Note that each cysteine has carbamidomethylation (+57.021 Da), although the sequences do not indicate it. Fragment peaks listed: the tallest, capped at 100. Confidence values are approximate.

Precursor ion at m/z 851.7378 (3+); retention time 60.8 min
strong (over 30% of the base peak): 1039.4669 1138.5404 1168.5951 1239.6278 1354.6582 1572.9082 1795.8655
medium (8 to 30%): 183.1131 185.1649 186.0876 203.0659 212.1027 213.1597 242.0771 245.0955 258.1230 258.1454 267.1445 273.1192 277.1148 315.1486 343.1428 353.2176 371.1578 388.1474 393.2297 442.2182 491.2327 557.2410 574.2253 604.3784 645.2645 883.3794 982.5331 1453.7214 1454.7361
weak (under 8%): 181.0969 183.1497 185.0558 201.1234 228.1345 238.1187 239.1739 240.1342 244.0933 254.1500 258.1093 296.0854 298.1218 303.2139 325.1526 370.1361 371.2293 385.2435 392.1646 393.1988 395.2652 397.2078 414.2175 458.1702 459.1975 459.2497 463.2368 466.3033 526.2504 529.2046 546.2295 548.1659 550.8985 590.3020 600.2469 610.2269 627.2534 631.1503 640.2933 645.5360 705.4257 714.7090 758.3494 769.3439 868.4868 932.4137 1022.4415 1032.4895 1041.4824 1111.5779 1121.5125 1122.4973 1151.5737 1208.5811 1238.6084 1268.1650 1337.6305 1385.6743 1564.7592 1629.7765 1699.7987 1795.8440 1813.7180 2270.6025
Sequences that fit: {"DSGQWAIPGGMVDAGENYTSTLKR": "99%"}
Molecular formula: C109H169N31O38S
Calculated mass: 2552.1966 Da
Precursor mass error: -1.9 ppm
Backbone bonds with an ion: 15 of 23
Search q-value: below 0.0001
Measured neutral mass: 2552.192 Da
Order not shown by the fragments: D1-S2, G3-Q4, P8-M11, S20-L22, K23-R24
Interpreted peaks: {"b2-H2O": 185.0558, "internal-GQ": 186.0876, "b2": 203.0659, "internal-PGG": 212.1027, "b3-H2O": 242.0771, "internal-EN": 244.0933, "internal-AGE": 258.1093, "internal-WA": 258.1230, "internal-SGQ": 273.1192, "y2": 303.2139, "internal-PGGM": 343.1428, "y6++": 353.2176, "b4-H2O": 370.1361, "b4": 388.1474, "internal-SGQW": 459.1975, "a5": 546.2295, "internal-PGGMVD": 557.2410, "b5": 574.2253, "y5": 604.3784, "b6-H2O": 627.2534, "b6": 645.2645, "y6": 705.4257, "b7": 758.3494, "y7": 868.4868, "y8": 982.5331, "y9": 1111.5779, "y10-NH3": 1151.5737, "y10": 1168.5951, "y11": 1239.6278, "y12-NH3": 1337.6305, "y12": 1354.6582, "y13": 1453.7214, "y13 isotope": 1454.7361, "y17": 1795.8655}
Likely interfering peptide: VIISAPSADAPM(ox)FVVGVNENSYEK [z=3] - b2 213.1597, y4 526.2504, y5 640.2933, y7 883.3794, y9 1039.4669, y10 1138.5404, y15 1699.7987

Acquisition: Sampled organism(s): Schistosoma mansoni. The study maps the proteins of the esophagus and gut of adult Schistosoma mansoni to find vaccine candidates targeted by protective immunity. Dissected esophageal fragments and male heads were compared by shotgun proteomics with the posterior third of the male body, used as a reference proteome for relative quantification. The sample: material: esophageal fragment; time: adult, 45 days after mouse infection. The enzyme used for digestion was trypsin.